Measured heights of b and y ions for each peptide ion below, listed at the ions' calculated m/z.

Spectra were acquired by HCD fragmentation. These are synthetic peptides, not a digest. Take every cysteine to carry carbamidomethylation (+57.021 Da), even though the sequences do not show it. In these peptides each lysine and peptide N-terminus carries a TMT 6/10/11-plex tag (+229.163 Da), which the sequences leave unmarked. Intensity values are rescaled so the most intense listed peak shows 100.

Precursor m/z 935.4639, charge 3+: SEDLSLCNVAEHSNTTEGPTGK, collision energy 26
376.276|17 "y1", 433.297|17 "y2", 446.245|10 "b2", 561.272|39 "b3", 631.398|53 "y4"
674.356|12 "b4", 679.349|88 "y11^2", 688.419|100 "y5", 743.870|25 "y12^2", 761.388|17 "b5"
779.389|36 "y13^2", 792.880|64 "b12^2", 817.462|37 "y6", 836.396|54 "b13^2", 874.472|27 "b6"
893.417|36 "b14^2", 918.509|53 "y7", 943.941|34 "b15^2", 965.960|15 "y16^2", 994.465|17 "b16^2"
1019.557|27 "y8", 1034.503|12 "b7", 1058.986|59 "b17^2", 1066.018|7 "y18^2", 1087.497|24 "b18^2"
1122.560|20 "y19^2", 1133.600|27 "y9", 1148.546|15 "b8", 1220.632|44 "y10", 1247.614|15 "b9"
1318.651|14 "b10", 1357.691|12 "y11", 1447.694|19 "b11", 1557.771|5 "y13"

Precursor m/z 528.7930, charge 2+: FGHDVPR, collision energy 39
175.119|40 "y1", 272.172|29 "y2", 343.677|35 "b4^2", 371.240|78 "y3", 377.239|10 "b1"
393.211|3 "b5^2", 434.260|10 "b2", 486.267|5 "y4", 571.319|9 "b3", 623.326|2 "y5"
680.347|11 "y6", 686.346|100 "b4", 785.414|14 "b5"

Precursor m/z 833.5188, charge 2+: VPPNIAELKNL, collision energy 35
329.239|91 "b1", 426.291|4 "b2", 603.403|15 "y3", 620.877|9 "y9^2", 637.387|2 "b4"
669.403|100 "y10^2", 710.950|4 "b9^2", 716.487|14 "y4", 750.471|2 "b5", 767.971|2 "b10^2"
845.529|13 "y5", 916.567|20 "y6", 950.551|2 "b7", 1029.651|6 "y7", 1063.635|1 "b8"
1143.693|8 "y8", 1240.746|11 "y9", 1337.799|57 "y10"